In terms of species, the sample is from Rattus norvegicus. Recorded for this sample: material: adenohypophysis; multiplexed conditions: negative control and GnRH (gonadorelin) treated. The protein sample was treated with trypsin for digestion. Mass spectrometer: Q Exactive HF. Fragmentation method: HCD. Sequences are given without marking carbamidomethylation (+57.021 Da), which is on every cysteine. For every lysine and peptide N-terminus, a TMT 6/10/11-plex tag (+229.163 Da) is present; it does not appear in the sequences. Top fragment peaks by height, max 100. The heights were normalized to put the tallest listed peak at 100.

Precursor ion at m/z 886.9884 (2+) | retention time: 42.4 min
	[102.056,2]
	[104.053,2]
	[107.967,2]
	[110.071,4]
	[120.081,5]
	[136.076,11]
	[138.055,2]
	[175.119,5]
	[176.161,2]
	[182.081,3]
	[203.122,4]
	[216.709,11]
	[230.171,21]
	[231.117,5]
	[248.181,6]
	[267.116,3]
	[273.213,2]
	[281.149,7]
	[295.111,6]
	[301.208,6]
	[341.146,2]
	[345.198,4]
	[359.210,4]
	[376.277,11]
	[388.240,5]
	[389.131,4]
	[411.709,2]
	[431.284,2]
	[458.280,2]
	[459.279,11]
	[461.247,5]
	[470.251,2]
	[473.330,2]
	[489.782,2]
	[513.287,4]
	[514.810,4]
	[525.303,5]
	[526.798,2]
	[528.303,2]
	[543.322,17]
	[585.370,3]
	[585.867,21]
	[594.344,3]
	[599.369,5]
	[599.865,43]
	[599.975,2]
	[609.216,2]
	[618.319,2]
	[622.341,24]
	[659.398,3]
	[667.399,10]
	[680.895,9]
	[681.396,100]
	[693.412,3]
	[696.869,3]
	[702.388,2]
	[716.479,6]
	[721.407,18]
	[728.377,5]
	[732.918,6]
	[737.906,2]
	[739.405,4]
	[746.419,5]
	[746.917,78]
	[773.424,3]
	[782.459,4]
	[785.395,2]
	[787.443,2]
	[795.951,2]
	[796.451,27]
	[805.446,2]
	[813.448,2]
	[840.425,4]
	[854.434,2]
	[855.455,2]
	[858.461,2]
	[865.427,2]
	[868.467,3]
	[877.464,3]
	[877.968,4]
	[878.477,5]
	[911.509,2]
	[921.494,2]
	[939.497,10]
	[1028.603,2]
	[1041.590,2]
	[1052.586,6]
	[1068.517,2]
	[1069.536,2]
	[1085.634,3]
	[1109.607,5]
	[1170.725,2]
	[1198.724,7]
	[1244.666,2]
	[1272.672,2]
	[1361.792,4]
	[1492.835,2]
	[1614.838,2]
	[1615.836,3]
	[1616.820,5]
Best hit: EKPSQGIYMVY 0.99
Mass error: +2.1 ppm
Share of listed intensity explained: 54%
Cleavages seen: 8 of 10
Species: Rattus norvegicus
Measured neutral mass: 1771.962 Da
Cleavage: one end was not made by the enzyme
Order not fixed by the main ion series: P3-Q5
What each peak is: 182.08 y1, 281.15 y2, 359.21 b1, 716.48 b2, 1028.60 b5, 514.81 b5++, 1085.63 b6, 543.32 b6++, 1198.72 b7, 599.87 b7++, 1361.79 b8, 681.40 b8++, 1492.84 b9, 746.92 b9++, 796.45 b10++, 737.91 b9-H2O++, 787.44 b10-H2O++, 1170.73 a7, 877.97 parent-H2O++, 878.48 parent-NH3++, 203.12 int. MV-CO, 231.12 int. MV, 267.12 int. YM-CO, 295.11 int. YM, 102.06 imm. E, 104.05 imm. M, 136.08 imm. Y, 230.17 intact tag